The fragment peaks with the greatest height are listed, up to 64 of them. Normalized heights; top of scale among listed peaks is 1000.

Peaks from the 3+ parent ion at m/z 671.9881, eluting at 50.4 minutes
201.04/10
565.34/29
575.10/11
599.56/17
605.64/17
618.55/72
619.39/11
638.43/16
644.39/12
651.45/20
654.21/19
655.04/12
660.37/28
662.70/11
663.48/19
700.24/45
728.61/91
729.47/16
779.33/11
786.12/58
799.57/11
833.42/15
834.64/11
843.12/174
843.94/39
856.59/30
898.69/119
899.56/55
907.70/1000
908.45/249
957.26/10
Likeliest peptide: TVENDGYSAVQLGFDDKR (very likely, 90%)
Elemental formula: C86H132N24O32
Theoretical neutral mass: 2012.9439 Da
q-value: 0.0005
Residues whose order the peaks leave open: T1-V2, S8-D16, K17-R18
Peaks accounted for: 907.70: y16^2 | 843.12: y15^2 | 898.69: y16-18^2 | 728.61: y13^2 | 618.55: y11^2 | 786.12: y14^2 | 700.24: y12^2 | 856.59: b16^2

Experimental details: Digestion enzyme: trypsin. Mass spectrometer LTQ Orbitrap Velos, fragmentation CID. Fragment masses are of low resolution, good to about 0.5 m/z.